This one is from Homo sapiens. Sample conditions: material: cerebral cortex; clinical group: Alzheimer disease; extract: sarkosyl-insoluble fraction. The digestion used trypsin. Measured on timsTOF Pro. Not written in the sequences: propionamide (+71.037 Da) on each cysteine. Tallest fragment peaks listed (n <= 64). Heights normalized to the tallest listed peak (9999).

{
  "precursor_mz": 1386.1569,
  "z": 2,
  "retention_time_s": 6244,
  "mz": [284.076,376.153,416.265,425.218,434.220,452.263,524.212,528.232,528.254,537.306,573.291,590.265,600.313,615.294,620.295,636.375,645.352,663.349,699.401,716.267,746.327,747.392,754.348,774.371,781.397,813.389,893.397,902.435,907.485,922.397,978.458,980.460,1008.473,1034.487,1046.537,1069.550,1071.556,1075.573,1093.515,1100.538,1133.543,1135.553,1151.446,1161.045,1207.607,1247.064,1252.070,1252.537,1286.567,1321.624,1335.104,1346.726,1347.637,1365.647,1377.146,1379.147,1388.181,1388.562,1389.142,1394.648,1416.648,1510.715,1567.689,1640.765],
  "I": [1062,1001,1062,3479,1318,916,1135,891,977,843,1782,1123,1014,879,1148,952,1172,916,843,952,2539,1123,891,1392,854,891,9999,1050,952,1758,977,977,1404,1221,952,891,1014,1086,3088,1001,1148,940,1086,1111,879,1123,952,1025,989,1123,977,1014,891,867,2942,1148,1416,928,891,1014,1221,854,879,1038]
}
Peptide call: MVDSLVEM(ox)LVETSDLSIFCFYSR
Probability correct: 90%
Modifications: oxidation on M8
Precursor mass error: +3.2 ppm
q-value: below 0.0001
Protein match: Nck-associated protein 1 (NCKAP1, Q9Y2A7)
Location: 525-547
Precursor neutral mass: 2770.299 Da
Order taken from the database: M1-E7, M8-L9, E11-S13, D14-L15, S16-I17, C19-F20, Y21-R23
Peaks accounted for: 376.153 int(VEM(ox)) | 425.218 y3 | 528.254 b5-H2O | 746.327 y5 | 774.371 b7 | 893.397 y6 | 1034.487 b9 | 1093.515 y8 | 1133.543 b10 | 1321.624 y10 | 1377.146 prec-H2O^2+